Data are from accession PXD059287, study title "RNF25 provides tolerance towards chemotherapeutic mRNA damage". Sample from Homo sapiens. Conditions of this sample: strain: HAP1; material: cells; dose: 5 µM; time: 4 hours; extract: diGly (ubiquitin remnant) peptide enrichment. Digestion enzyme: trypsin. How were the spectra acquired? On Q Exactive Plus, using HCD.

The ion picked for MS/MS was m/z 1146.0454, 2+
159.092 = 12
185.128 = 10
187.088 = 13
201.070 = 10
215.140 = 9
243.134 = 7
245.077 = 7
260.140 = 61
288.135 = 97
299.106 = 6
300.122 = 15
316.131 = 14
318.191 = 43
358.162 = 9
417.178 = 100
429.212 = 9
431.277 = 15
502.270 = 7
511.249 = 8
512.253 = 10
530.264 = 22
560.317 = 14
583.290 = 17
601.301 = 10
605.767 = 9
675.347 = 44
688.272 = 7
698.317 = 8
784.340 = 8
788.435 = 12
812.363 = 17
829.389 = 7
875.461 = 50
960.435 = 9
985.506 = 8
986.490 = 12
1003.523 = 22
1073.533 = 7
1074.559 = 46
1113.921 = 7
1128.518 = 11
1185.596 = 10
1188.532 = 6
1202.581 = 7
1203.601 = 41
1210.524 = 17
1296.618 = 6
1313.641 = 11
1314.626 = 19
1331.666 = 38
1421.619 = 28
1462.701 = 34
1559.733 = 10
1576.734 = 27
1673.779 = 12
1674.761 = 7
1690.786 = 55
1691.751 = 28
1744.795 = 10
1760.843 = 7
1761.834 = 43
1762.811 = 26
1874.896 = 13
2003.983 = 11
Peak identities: 417.178 (b3); 288.135 (b2); 260.140 (a2); 1690.786 (y14); 875.461 (y7); 1074.559 (y9); 675.347 (y5); 318.191 (y2); 1761.834 (y15); 1203.601 (y10); 1331.666 (y11); 1462.701 (y12); 1576.734 (y13); 530.264 (b4); 1003.523 (y8); 1314.626 (y11-17); 812.363 (b7-17); 583.290 (b5-18); 431.277 (y3); 560.317 (y4); 316.131 (int WE); 1874.896 (y16); 986.490 (y8-17); 788.435 (y6); 159.092 (imm. W); 1673.779 (y14-17); 1313.641 (y11-18); 1744.795 (y15-17); 1559.733 (y13-17); 512.253 (b4-18); 601.301 (b5); 185.128 (int LA); 1185.596 (y10-18); 358.162 (int IDE); 429.212 (int WEL); 960.435 (b8); 215.140 (int EL-28); 698.317 (b6-17); 985.506 (y8-18); 829.389 (b7); 502.270 (a4); 243.134 (int EL); 245.077 (int DE)
Peptide: TWELANNMQEAQSIDEIYK(+8)
Estimated confidence: very high, 99%
Mods: a heavy SILAC label on K19; Formula: C93[13C]6H151N23[15N]2O35S; Monoisotopic mass: 2290.0667 Da; Precursor mass error: +4.2 ppm; Intensity explained: 81%; Backbone bonds with an ion: 16 of 18; Organism: Homo sapiens; Observed mass: 2290.076 Da; Order taken from the database: T1-W2, Y18-K19